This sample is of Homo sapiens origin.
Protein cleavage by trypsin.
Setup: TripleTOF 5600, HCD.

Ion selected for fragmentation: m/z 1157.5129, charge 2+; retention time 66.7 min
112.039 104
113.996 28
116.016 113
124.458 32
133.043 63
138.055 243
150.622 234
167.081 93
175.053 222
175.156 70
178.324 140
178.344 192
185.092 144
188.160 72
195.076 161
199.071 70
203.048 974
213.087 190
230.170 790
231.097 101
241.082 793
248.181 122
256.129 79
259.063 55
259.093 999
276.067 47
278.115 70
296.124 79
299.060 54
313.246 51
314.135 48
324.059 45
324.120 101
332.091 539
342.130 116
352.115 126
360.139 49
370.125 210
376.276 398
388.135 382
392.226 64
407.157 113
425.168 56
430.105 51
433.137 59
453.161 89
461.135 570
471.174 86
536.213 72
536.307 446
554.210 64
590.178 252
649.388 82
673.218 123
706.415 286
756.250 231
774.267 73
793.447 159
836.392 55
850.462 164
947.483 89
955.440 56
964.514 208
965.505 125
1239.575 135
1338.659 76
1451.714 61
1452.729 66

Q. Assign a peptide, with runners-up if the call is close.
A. {"(ac)-C(cam)EEETTALVC(cam)DNGSGLC(cam)K(tmt)": "very high"}

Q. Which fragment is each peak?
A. 203.048: b1 | 230.170: cleaved tag | 461.135: b3 | 332.091: b2 | 536.307: y2 | 376.276: y1 | 388.135: int EEE | 706.415: y4 | 590.178: b4 | 175.053: a1 | 370.125: int EEE-H2O | 964.514: y7 | 850.462: y6 | 793.447: y5 | 1239.575: y9 | 673.218: b5-H2O | 342.130: int EET-H2O | 947.483: y7-NH3 | 649.388: y3 | 1338.659: y10 | 774.267: b6-H2O | 1452.729: y11 M+1 | 133.043: immonium C(cam) | 1451.714: y11 | 433.137: a3 | 360.139: int EET

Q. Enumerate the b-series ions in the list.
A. b1, b2, b3 and b4.

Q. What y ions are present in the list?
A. y1, y2, y3, y4, y5, y6, y7, y9, y10 and y11.

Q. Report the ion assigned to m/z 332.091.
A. The ion observed at m/z 332.091 is b2. It represents the first 2 residues (CE), charge 1+.

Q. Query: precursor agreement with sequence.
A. The calculated value is m/z 1157.5136, and the resulting error is -0.6 ppm.